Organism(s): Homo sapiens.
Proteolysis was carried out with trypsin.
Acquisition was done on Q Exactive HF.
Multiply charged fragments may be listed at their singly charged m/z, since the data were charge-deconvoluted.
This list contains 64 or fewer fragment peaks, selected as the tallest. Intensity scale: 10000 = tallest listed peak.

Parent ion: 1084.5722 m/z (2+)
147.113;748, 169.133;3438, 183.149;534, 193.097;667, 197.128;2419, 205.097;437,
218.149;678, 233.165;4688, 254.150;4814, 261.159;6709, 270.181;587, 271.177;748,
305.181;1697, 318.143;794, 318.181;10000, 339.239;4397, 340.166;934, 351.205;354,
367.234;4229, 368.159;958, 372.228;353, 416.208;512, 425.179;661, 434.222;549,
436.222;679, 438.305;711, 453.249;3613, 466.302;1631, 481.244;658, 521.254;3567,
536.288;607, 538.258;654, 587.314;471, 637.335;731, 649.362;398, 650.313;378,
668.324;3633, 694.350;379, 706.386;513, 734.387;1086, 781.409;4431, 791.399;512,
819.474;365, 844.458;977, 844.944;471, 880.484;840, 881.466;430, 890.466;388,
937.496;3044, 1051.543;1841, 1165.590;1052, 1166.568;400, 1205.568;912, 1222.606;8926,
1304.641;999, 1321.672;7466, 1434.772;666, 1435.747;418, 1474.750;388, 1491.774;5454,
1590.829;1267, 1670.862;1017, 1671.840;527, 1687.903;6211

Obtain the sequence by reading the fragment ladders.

For the precursor at m/z 1084.5722 in charge state 2+, the neutral mass is 2167.130 Da.

The y series goes from the C-terminus, and its starting value is water plus a proton (19.018):
y1 147.113: +128.095 = K
y2 218.149: +71.036 = A
y3 305.181: +87.032 = S
y4 434.222: +129.041 = E
y5 521.254: +87.032 = S
y6 668.324: +147.070 = F
y7 781.409: +113.085 = L/I
y8 880.484: +99.075 = V
y9 937.496: +57.012 = G
y10 1051.543: +114.047 = N
y11 1165.590: +114.047 = N
y12 1222.606: +57.016 = G
y13 1321.672: +99.066 = V
y14 1434.772: +113.100 = L/I
y15 1491.774: +57.002 = G
y16 1590.829: +99.055 = V
Step from the last y ion to MH+: 577.31 = a gap that this step does not resolve

The b-ion series, read from the N-terminus, with a start of 1.007 (one proton):
b2 261.159: +260.152 = a gap consistent with F + L/I
b3 318.181: +57.022 = G
b4 481.244: +163.063 = Y
b(n) 734.387: +253.143 = a gap consistent with P + R

Joining the ladders at b 481.244 and y 1590.829: 97.07 = P

Partial sequence: <gap 260.152>GYPVGLVGNNGVLFSESAK. Any L could be I.

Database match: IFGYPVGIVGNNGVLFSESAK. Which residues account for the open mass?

IF weighs 260.152, for the gap of 260.152.
The whole peptide comes to 2167.131 Da, against 2167.130 measured.

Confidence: 0.99
Peak annotations: y1 (147.113) | int. PV-CO (169.133) | int. PV (197.128) | int. FG (205.097) | y2 (218.149) | a2 (233.165) | int. PVG (254.150) | b2 (261.159) | int. VGI (270.181) | y3 (305.181) | int. GYP (318.143) | b3 (318.181) | int. PVGI (367.234) | int. FGY (368.159) | y4-H2O (416.208) | y4 (434.222) | a4 (453.249) | int. PVGIV (466.302) | b4 (481.244) | y5 (521.254) | y6-H2O (650.313) | y6 (668.324) | b7 (734.387) | y7 (781.409) | y17 2+ (844.458) | y8 (880.484) | y9 (937.496) | y10 (1051.543) | y11 (1165.590) | y12-NH3 (1205.568) | y12 (1222.606) | y13-NH3 (1304.641) | y13 (1321.672) | y14 (1434.772) | y15-NH3 (1474.750) | y15 (1491.774) | y16 (1590.829) | y17-NH3 (1670.862) | y17 (1687.903)